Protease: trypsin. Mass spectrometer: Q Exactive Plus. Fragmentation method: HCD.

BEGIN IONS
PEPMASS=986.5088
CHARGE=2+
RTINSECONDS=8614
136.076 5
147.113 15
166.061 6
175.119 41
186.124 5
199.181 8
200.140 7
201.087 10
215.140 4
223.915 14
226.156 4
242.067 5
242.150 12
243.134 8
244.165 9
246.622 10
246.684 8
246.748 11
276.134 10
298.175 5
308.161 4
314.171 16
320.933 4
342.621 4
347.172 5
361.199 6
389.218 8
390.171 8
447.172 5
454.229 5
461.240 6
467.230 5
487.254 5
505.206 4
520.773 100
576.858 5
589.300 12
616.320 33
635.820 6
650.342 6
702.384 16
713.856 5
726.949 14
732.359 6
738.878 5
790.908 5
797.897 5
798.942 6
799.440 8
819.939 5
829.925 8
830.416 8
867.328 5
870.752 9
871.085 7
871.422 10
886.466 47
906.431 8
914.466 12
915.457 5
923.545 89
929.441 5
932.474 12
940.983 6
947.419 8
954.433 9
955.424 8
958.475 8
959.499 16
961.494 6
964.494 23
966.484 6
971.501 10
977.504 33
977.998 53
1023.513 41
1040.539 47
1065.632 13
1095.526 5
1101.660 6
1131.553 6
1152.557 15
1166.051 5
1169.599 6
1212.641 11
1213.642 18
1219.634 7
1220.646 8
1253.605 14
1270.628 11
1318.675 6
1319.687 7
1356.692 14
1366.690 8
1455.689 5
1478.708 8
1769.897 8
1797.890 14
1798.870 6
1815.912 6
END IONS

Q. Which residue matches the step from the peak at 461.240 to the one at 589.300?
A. Gap 128.060: glutamine (Q), residue mass 128.059.

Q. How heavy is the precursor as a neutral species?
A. From (m/z − 1.00728) × 2 we get 1971.003 Da.

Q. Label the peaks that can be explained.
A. y9++ = 520.773 | p-NH3++ = 977.998 | y7 = 886.466 | y9 = 1040.539 | y1 = 175.119 | y9-NH3 = 1023.513 | y5 = 616.320 | p-H2O++ = 977.504 | b6 = 702.384 | b3 = 314.171 | y10-NH3 = 1152.557 | b12 = 1356.692 | b16 = 1797.890 | y11-NH3 = 1253.605 | internal QL = 242.150 | b5 = 589.300 | b8-H2O = 914.466 | b8 = 932.474 | y11 = 1270.628 | internal FQ = 276.134 | b2 = 201.087 | internal IFQ = 389.218 | y14++ = 829.925 | internal EI = 243.134 | y12-NH3 = 1366.690 | a16 = 1769.897 | y11++ = 635.820 | b4 = 461.240 | y2 = 361.199 | b15-NH3++ = 797.897 | internal LT = 215.140

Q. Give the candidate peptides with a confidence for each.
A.
1) AEIFQLTEPGNRPASWR | 0.99

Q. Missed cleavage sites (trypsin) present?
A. The peptide contains none.

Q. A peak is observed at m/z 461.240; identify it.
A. m/z: 461.240 | Ion: b4 | Description: the first 4 residues (AEIF), charge 1+

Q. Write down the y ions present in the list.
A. y1, y2, y5, y7, y9, y11 and y14.

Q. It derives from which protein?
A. Nucleoporin Ndc1 (Ndc1, Q9VCG4), residues 331 to 347.